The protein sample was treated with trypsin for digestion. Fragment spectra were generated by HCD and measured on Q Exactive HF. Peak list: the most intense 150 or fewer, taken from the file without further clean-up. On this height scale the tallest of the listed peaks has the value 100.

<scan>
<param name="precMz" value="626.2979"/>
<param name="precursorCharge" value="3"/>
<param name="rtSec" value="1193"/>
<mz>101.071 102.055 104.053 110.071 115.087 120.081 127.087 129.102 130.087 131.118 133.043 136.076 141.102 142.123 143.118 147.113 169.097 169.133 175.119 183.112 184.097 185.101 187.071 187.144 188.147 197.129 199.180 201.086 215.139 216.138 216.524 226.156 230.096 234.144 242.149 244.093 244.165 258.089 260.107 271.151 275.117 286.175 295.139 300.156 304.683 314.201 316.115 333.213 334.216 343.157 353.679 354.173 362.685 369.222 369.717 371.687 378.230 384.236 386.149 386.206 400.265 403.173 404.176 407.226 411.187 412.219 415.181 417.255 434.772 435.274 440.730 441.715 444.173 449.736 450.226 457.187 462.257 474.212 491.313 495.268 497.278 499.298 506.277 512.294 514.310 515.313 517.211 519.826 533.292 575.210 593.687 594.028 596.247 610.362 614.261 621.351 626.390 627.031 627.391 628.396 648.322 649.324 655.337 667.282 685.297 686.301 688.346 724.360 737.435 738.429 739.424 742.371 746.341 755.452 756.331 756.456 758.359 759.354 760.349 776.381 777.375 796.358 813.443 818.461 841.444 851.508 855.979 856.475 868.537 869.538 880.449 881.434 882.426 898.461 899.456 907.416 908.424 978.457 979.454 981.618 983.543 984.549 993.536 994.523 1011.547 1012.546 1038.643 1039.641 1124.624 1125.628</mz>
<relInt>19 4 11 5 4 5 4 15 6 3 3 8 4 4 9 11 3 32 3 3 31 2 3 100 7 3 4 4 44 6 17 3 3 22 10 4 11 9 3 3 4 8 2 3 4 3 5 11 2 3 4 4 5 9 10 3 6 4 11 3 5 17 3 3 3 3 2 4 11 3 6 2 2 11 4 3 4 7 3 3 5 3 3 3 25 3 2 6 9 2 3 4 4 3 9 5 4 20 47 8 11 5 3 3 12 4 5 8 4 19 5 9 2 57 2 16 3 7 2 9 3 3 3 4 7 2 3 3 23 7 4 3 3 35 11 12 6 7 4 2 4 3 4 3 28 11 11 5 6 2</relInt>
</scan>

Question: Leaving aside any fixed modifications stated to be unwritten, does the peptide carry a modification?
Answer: Yes (carbamidomethylation on C5 and succinylation on K7).

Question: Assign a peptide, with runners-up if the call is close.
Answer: TIAPC(+57.02)QK(+100.02)AMQDAEVSK [high, 99%]

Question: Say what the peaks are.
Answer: y1+ (147.113), y2+ (234.144), y3+ (333.213), y4+ (462.257), y5+ (533.292), y6+ (648.322), y7+ (776.381), y8+ (907.416), y9+ (978.457), y13++ (796.358), b2+ (215.139), b3+ (286.175), y1-H2O+ (129.102), y1-NH3+ (130.087), y7-NH3+ (759.354), b2-H2O+ (197.129), a2+ (187.144), AEV internal (300.156), DAE internal (316.115), PC(+57.02)Q internal (386.149), DAEV internal (415.181), QDAE internal (444.173), APC(+57.02)Q internal (457.187), C(+57.02)QK(+100.02) internal (517.211), PC(+57.02)QK(+100.02) internal (614.261), PC(+57.02)QK(+100.02)A internal (685.297), Imm-Q (101.071), Imm-E (102.055), Imm-M (104.053), Imm-C(cam) (133.043), a2+ isotope (188.147), y3+ isotope (334.216), y6+ isotope (649.324), PC(+57.02)QK(+100.02)A internal isotope (686.301), y8+ isotope (908.424), y9+ isotope (979.454)

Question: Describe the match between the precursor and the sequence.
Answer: The deviation from the calculated m/z of 626.2975 is +0.6 ppm.

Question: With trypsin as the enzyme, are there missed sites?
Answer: None were missed.

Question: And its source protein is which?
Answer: Stress-70 protein, mitochondrial (Hspa9, P38647), residues 362 to 377.